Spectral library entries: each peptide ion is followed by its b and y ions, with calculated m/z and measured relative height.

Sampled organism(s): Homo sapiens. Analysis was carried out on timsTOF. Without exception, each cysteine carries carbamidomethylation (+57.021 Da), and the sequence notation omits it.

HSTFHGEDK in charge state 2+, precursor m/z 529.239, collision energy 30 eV
448.204 [36] <y4>,
473.214 [100] <b4>,
585.263 [21] <y5>,
610.273 [52] <b5>,
732.331 [33] <y6>,
796.337 [40] <b7>,
833.379 [32] <y7>,
911.364 [42] <b8>,
920.411 [82] <y8>

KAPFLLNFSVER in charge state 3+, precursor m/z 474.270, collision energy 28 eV
175.119 [73] <y1>,
304.162 [74] <y2>,
403.230 [27] <y3>,
490.262 [100] <y4>,
557.345 [41] <b5>,
637.330 [70] <y5>,
670.429 [27] <b6>,
751.373 [68] <y6>,
784.472 [95] <b7>,
864.457 [70] <y7>

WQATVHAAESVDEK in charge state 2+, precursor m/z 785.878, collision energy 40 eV
315.145 [49] <b2>,
386.182 [68] <b3>,
391.182 [100] <y3>,
487.230 [61] <b4>,
490.251 [17] <y4>,
577.283 [30] <y5>,
706.325 [34] <y6>,
723.357 [32] <b6>,
777.362 [41] <y7>,
848.400 [71] <y8>,
865.432 [19] <b8>,
985.458 [45] <y9>,
994.474 [34] <b9>,
1084.527 [34] <y10>,
1180.575 [27] <b11>,
1185.575 [43] <y11>,
1256.612 [53] <y12>,
1424.644 [20] <b13>

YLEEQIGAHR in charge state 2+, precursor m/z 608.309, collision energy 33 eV
312.178 [38] <y2>,
406.197 [54] <b3>,
440.236 [63] <y4>,
553.320 [50] <y5>,
681.379 [42] <y6>,
810.422 [53] <y7>,
939.464 [100] <y8>

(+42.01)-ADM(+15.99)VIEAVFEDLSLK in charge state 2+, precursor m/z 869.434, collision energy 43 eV
260.197 [52] <y2>,
347.229 [59] <y3>,
460.313 [100] <y4>,
575.340 [50] <y5>,
704.383 [50] <y6>,
851.451 [66] <y7>,
950.519 [74] <y8>,
1021.556 [49] <y9>,
1150.599 [62] <y10>

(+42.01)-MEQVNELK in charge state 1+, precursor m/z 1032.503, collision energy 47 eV
431.159 [53] <b3>,
503.282 [79] <y4>,
530.228 [89] <b4>,
602.351 [66] <y5>,
730.409 [74] <y6>,
773.313 [62] <b6>,
886.398 [100] <b7>

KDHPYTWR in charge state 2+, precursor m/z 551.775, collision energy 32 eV
244.129 [18] <b2>,
381.188 [16] <b3>,
462.246 [14] <y3>,
478.241 [6] <b4>,
625.309 [31] <y4>,
722.362 [100] <y5>,
742.352 [12] <b6>,
859.421 [22] <y6>,
974.448 [36] <y7>

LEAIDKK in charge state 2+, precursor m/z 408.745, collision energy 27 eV
243.134 [54] <b2>,
314.171 [42] <b3>,
390.235 [65] <y3>,
503.319 [26] <y4>,
542.282 [39] <b5>,
574.356 [100] <y5>,
703.398 [43] <y6>

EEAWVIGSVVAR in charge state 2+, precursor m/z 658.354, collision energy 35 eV
259.092 [19] <b2>,
330.130 [31] <b3>,
345.224 [23] <y3>,
444.293 [23] <y4>,
516.209 [21] <b4>,
531.325 [45] <y5>,
588.346 [74] <y6>,
615.277 [34] <b5>,
701.430 [100] <y7>,
728.361 [21] <b6>,
800.499 [72] <y8>,
872.415 [20] <b8>,
986.578 [25] <y9>,
1057.615 [14] <y10>,
1186.658 [18] <y11>

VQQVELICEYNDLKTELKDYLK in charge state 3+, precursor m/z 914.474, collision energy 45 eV
356.193 [75] <b3>,
455.261 [54] <b4>,
538.287 [38] <y4>,
569.329 [7] <y9 2+>,
584.304 [7] <b5>,
666.382 [45] <y5>,
683.385 [50] <y11 2+>,
697.388 [48] <b6>,
779.466 [48] <y6>,
810.472 [38] <b7>,
821.938 [67] <y13 2+>,
908.509 [30] <y7>,
966.475 [100] <y15 2+>,
1009.556 [51] <y8>,
1023.017 [69] <y16 2+>,
1079.559 [65] <y17 2+>,
1137.651 [19] <y9>,
1144.080 [32] <y18 2+>,
1193.614 [75] <y19 2+>,
1250.735 [18] <y10>,
1257.643 [97] <y20 2+>,
1365.762 [43] <y11>